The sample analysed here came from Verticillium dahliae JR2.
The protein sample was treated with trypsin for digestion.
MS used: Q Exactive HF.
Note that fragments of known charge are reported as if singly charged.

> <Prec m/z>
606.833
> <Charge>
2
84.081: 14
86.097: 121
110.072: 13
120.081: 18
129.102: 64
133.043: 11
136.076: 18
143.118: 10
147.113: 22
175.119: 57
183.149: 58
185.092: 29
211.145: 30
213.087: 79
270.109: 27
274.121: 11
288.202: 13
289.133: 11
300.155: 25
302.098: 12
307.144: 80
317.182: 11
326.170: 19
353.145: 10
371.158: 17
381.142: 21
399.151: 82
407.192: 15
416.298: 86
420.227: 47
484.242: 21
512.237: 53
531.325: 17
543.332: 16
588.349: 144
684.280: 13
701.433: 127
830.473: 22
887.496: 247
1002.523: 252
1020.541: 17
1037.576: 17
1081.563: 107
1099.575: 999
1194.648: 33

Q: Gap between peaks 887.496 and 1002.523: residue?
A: The two peaks differ by 115.027; this matches aspartate (D), residue mass 115.027.

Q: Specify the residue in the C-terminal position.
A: The residue is arginine (R).

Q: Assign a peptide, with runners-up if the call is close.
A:
#1 IPDGEIGDKIR, probability 99%

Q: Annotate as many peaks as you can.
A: 84.081 -> immonium K-NH3, 86.097 -> immonium L/I, 175.119 -> y1, 183.149 -> a2, 185.092 -> int. PD-CO, 211.145 -> b2, 213.087 -> int. PD, 270.109 -> int. PDG, 288.202 -> y2, 300.155 -> int. GEI, 302.098 -> int. DGE, 326.170 -> b3, 399.151 -> int. PDGE, 416.298 -> y3, 484.242 -> a5, 512.237 -> b5, 531.325 -> y4, 588.349 -> y5, 701.433 -> y6, 830.473 -> y7, 887.496 -> y8, 1002.523 -> y9, 1020.541 -> b10-H2O, 1081.563 -> y10-H2O, 1099.575 -> y10

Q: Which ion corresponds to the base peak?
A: m/z 1099.575, ion y10, the last 10 residues (PDGEIGDKIR), charge 1+.

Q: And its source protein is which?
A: Eukaryotic translation initiation factor 5A (BJF96_g2494, A0A2J8CAU8), residues 119 to 129.

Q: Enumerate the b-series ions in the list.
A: b2, b3 and b5.

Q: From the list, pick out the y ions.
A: y1, y2, y3, y4, y5, y6, y7, y8, y9 and y10.